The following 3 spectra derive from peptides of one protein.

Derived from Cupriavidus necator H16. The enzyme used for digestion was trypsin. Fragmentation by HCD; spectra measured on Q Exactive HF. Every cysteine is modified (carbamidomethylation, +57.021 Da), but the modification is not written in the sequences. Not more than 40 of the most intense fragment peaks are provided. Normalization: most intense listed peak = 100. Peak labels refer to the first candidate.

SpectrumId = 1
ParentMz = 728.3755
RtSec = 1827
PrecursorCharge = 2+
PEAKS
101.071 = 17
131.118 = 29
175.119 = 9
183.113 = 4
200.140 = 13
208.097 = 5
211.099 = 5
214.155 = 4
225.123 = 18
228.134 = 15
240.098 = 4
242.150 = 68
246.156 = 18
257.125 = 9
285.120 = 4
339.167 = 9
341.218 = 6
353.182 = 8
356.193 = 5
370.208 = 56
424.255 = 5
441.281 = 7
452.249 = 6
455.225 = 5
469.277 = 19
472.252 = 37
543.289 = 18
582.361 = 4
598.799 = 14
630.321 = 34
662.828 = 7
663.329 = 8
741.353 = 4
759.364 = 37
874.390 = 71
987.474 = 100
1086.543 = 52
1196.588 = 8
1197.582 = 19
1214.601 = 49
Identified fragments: 987.47 (y9); 874.39 (y8); 242.15 (b2); 370.21 (b3); 1086.54 (y10); 1214.60 (y11); 472.25 (y4); 759.36 (y7); 630.32 (y6); 469.28 (b4); 1197.58 (y11-NH3); 246.16 (y2); 543.29 (y5); 225.12 (b2-NH3); 101.07 (immonium Q); 228.13 (int. QV); 598.80 (y11-H2O++); 200.14 (int. QV-CO); 257.13 (int. QQ); 175.12 (y1); 353.18 (b3-NH3); 1196.59 (y11-H2O); 663.33 (y12-H2O++ M+1); 441.28 (a4); 662.83 (y12-H2O++); 452.25 (b4-NH3); 341.22 (int. QVL); 455.23 (y4-NH3); 356.19 (int. QQV); 741.35 (y7-H2O); 214.16 (a2); 582.36 (b5)
Best hit: LQQVLDESAPEAR (99%)

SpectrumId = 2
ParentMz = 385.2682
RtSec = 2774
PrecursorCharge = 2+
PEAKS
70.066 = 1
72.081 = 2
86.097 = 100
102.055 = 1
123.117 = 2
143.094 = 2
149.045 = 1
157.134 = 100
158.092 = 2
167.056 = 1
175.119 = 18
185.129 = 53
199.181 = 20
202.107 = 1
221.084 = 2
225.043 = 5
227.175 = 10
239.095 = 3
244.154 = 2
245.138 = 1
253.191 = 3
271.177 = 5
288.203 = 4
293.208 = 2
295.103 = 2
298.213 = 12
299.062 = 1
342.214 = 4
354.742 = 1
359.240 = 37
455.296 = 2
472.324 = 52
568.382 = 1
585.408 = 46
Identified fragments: 86.10 (immonium L/I); 157.13 (a2); 185.13 (b2); 472.32 (y4); 585.41 (y5); 359.24 (y3); 199.18 (int. LL-CO); 175.12 (y1); 298.21 (b3); 227.18 (int. LL); 271.18 (y2-NH3); 288.20 (y2); 342.21 (y3-NH3); 293.21 (y5++); 158.09 (y1-NH3); 455.30 (y4-NH3); 568.38 (y5-NH3)
Best hit: ALLLALR (90%) or ALLLAIR (10%)

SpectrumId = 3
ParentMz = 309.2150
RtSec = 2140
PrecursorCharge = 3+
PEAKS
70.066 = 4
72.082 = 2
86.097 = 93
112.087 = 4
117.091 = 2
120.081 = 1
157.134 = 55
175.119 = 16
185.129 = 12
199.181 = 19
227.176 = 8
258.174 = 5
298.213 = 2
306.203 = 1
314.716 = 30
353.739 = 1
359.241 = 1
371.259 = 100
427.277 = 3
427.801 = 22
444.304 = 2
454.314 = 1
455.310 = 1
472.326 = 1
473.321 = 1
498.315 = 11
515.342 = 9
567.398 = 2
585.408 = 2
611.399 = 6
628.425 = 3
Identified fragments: 371.26 (y6++); 86.10 (immonium L/I); 157.13 (a2); 314.72 (y5++); 427.80 (y7++); 199.18 (int. LL-CO); 175.12 (y1); 185.13 (b2); 498.32 (y4-NH3); 515.34 (y4); 227.18 (int. LL); 611.40 (y5-NH3); 258.17 (y4++); 112.09 (immonium R-NH3); 628.43 (y5); 427.28 (y3-NH3); 444.30 (y3); 298.21 (b3); 306.20 (y5-NH3++); 454.31 (int. LALR)
Best hit: ALLLALRR (90%) or ALLLAIRR (10%)

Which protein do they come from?
ROK family protein (frcR, Q0K140).

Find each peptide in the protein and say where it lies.
ALLLALR (22-28), ALLLALRR (22-29), LQQVLDESAPEAR (360-372).

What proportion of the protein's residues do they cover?
The sequence coverage is 21 of 422 residues, equal to 5%.